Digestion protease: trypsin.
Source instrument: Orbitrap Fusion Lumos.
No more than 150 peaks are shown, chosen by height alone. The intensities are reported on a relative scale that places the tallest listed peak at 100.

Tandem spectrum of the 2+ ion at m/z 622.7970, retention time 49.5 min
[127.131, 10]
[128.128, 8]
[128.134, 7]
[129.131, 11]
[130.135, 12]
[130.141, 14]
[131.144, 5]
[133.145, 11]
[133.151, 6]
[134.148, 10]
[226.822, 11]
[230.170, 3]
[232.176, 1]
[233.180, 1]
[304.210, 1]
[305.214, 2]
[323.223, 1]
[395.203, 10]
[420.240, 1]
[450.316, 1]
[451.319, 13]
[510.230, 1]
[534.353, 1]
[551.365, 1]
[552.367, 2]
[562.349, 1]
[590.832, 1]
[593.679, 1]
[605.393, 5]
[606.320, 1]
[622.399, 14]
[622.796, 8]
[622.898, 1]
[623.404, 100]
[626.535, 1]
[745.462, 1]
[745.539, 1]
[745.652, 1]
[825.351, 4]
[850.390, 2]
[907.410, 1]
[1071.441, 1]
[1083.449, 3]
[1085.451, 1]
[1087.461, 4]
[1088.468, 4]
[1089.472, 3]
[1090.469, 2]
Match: (+304.21)-DWEDGYR (0.98)
Elemental formula: C49[13C]7H78N12[15N]2O18; Precursor mass error: +0.0 ppm; Bonds covered: 5 of 6; Measured neutral mass: 1243.579 Da; Stretches of unproven order: Y6-R7
Peak labels:
395.203 → y3
510.230 → y4
825.351 → y6
420.240 → b1
606.320 → b2
850.390 → b4
907.410 → b5
622.796 → prec^2+
305.214 → whole tag
127.131 → tag reporter
128.128 → tag reporter
128.134 → tag reporter
129.131 → tag reporter
130.135 → tag reporter
130.141 → tag reporter
131.144 → tag reporter
133.145 → tag reporter
133.151 → tag reporter
134.148 → tag reporter